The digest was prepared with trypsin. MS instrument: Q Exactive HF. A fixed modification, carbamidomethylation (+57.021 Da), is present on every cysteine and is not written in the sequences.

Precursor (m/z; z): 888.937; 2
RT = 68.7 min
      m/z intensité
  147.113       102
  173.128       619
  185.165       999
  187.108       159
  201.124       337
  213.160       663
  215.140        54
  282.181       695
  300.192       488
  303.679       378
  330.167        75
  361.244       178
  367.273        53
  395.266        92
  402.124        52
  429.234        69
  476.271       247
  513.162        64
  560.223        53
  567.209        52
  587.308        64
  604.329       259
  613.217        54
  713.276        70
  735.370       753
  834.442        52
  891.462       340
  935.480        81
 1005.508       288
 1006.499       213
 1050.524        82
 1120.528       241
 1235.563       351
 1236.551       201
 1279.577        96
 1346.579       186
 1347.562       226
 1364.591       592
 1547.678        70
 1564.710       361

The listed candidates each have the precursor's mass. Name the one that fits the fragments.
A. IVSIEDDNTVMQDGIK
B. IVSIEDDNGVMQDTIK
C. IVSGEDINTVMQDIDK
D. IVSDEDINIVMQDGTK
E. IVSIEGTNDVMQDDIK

B: IVSIEDDNGVMQDTIK. Ion types: b and y; matched: 9 for A, 14 for B, 4 for C, 6 for D and 6 for E.

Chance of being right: 99%
What each peak is:
  147.113 y1
  173.128 int SI-CO
  185.165 a2
  187.108 int VS
  201.124 int SI
  213.160 b2
  215.140 int TI
  282.181 b3-H2O
  300.192 b3
  330.167 int SIE
  361.244 y3
  395.266 b4-H2O
  402.124 int DDNG
  429.234 int VSIE
  476.271 y4
  587.308 y5-NH3
  604.329 y5
  735.370 y6
  834.442 y7
  891.462 y8
  1005.508 y9
  1120.528 y10
  1235.563 y11
  1346.579 y12-H2O
  1347.562 y12-NH3
  1364.591 y12
  1547.678 y14-NH3
  1564.710 y14